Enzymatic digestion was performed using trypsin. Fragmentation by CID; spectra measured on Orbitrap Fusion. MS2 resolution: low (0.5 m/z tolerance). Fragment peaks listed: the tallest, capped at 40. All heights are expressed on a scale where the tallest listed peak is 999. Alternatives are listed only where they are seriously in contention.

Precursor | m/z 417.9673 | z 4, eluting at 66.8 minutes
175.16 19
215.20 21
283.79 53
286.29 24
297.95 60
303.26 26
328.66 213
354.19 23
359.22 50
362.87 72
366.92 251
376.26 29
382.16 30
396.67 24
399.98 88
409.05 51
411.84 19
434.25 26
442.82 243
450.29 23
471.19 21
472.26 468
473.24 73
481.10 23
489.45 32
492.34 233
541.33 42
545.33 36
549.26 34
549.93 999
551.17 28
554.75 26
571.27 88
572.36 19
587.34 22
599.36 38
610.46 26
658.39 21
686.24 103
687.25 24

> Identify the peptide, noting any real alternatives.
- (tmt)-ELVDVC(cam)HHFGAR [near certain]

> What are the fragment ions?
549.93 is y9^2, 472.26 is b2, 366.92 is y9^3, 442.82 is y7^2, 492.34 is y8^2, 328.66 is y8^3, 686.24 is b4, 399.98 is y10^3, 571.27 is b3, 362.87 is y6^2, 359.22 is b1, 599.36 is y10^2, 303.26 is y3, 610.46 is b8^2, 687.25 is b4 iso1, 450.29 is y4, 587.34 is y5, 572.36 is b3 iso1, 175.16 is y1